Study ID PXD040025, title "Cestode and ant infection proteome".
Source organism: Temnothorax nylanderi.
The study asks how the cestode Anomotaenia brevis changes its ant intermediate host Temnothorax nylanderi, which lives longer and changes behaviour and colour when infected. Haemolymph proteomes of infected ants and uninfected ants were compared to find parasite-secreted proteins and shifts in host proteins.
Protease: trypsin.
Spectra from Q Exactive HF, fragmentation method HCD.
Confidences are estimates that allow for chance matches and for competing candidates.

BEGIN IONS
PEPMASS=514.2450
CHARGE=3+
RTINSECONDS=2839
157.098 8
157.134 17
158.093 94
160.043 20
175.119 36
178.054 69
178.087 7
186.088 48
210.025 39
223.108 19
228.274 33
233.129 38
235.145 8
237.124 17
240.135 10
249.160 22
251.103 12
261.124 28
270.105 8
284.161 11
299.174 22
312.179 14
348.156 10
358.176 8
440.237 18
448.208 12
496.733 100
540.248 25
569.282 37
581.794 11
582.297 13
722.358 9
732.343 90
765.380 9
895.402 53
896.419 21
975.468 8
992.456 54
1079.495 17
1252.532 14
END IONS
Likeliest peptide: NAIYSPYYEQHR, probability 99%
Explained intensity: 67% | Bond coverage: 10 of 11 | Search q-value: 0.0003 | Precursor neutral mass: 1539.713 Da
Peak identities: a2 (158.093); y1 (175.119); b2 (186.088); int YS-CO (223.108); int PY-CO (233.129); int YS (251.103); int PY (261.124); b3 (299.174); y2 (312.179); int YSP (348.156); y3 (440.237); y6(2+) (448.208); y7(2+) (496.733); y8(2+) (540.248); y4 (569.282); y5 (732.343); y6 (895.402); y7 (992.456); y8 (1079.495)